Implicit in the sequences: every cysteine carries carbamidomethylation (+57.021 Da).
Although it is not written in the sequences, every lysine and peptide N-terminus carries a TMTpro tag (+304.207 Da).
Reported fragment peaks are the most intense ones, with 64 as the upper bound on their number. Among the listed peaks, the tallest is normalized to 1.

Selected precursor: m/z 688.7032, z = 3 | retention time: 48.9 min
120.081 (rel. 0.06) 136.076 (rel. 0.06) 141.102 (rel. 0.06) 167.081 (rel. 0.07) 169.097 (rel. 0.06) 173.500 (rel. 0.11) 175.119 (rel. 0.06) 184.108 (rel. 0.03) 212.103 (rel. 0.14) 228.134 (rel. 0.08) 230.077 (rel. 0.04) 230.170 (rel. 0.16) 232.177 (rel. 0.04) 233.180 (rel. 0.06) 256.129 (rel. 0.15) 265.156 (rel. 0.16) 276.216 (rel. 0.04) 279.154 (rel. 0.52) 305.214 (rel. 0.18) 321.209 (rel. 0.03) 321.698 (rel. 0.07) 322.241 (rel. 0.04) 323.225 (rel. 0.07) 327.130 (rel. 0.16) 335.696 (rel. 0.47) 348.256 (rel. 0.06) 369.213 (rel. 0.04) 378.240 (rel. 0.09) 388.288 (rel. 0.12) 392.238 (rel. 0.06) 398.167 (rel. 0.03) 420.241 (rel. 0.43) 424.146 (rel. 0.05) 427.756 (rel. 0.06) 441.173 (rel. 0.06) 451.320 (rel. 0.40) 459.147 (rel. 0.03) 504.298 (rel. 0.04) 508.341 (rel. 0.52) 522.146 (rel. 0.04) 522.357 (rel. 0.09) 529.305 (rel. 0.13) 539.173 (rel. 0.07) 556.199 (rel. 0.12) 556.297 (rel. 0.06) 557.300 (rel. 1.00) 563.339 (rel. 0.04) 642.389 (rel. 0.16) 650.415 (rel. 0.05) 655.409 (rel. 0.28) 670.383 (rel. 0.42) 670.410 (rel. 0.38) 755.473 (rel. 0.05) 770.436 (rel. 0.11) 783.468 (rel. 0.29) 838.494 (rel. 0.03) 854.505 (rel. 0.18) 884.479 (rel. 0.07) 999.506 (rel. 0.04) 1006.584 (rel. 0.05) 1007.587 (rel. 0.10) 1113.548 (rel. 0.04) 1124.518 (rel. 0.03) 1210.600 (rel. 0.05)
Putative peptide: DHLIAPNDNDFGK
Confidence: 99%
Mods: only the fixed ones
Error: -2.7 ppm
Intensity explained: 71%
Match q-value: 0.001
Taxon: Rattus norvegicus
Neutral mass: 2063.088 Da
Residues whose order the peaks leave open: none
Fragment matches: y1 451.320, y2 508.341, y3 655.409, y4 770.436, y5 884.479, y6 999.506, y7 1113.548, y8 1210.600, b1 420.241, b2 557.300, b2++ 279.154, b3 670.383, b3++ 335.696, b4 783.468, b4++ 392.238, b5 854.505, b5++ 427.756, a2 529.305, a3 642.389, a4 755.473, internal-AP-CO 141.102, internal-AP 169.097, internal-PN-CO 184.108, internal-PN 212.103, internal-ND 230.077, internal-PND 327.130, internal-APND 398.167, internal-PNDN 441.173, internal-NDND 459.147, internal-PNDND 556.199, imm(F) 120.081, cleaved tag 305.214

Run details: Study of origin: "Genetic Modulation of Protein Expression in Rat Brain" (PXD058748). This one is from Rattus norvegicus. Recorded for this sample: material: whole brain. Digest: trypsin. Acquisition details: instrument Orbitrap Fusion, fragmentation HCD.